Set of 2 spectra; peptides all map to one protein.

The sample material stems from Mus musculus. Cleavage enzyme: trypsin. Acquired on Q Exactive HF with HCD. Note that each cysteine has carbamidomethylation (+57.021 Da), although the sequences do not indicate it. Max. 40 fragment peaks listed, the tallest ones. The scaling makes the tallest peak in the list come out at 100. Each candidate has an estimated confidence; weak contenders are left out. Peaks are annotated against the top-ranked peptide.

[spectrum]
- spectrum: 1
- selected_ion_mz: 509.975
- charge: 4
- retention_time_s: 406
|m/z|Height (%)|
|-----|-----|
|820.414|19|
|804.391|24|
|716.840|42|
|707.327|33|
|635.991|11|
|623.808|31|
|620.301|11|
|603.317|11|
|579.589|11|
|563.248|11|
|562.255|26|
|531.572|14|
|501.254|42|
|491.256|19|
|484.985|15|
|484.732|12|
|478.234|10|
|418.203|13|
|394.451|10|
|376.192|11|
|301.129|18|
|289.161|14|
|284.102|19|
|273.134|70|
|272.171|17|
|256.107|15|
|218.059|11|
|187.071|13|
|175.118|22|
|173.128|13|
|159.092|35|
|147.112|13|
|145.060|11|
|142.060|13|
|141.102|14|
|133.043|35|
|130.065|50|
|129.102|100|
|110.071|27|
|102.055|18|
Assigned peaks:
* 175.118 = y1 +R
* 289.161 = y2 +N
* 418.203 = y3 +E
* 603.317 = y5 +GK
* 804.391 = y7 +SN
* 623.808 = y11++
* 716.840 = y13++ +GE
* 478.234 = y13+++
* 531.572 = y14+++ +C
* 579.589 = y16+++ +SG
* 301.129 = b2 +NW
* 284.102 = b2-NH3
* 273.134 = a2
* 102.055 = imm E
* 133.043 = imm C(cam)
* 159.092 = imm W
Candidate: NWSGCGEGEQKSNGKENR (confident)

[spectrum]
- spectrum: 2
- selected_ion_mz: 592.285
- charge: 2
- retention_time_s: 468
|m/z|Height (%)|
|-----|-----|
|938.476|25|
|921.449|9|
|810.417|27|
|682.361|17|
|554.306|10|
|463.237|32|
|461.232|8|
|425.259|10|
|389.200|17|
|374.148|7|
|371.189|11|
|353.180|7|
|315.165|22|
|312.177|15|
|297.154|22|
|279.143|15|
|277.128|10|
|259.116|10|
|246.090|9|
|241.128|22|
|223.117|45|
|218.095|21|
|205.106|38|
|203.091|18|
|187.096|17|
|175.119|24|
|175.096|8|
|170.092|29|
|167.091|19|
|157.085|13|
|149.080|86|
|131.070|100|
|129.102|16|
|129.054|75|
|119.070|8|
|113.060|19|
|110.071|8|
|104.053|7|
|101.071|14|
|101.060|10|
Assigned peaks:
* 175.119 = y1 +R
* 312.177 = y2 +H
* 425.259 = y3 +L
* 554.306 = y4 +E
* 682.361 = y5 +Q
* 810.417 = y6 +Q
* 938.476 = y7 +Q
* 246.090 = b2 +NM
* 374.148 = b3 +Q
* 921.449 = y7-NH3
* 461.232 = y7-NH3++
* 218.095 = a2
* 353.180 = internal QEL-H2O
* 371.189 = internal QEL
* 101.071 = imm Q
* 104.053 = imm M
* 110.071 = imm H
Candidate: NMQQQELHR (confident)

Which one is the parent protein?
Telomerase-binding protein EST1A (Smg6, P61406).

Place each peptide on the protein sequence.
NWSGCGEGEQKSNGKENR (329-346), NMQQQELHR (574-582).

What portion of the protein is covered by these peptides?
Together they cover 27 out of 1418 residues (2%).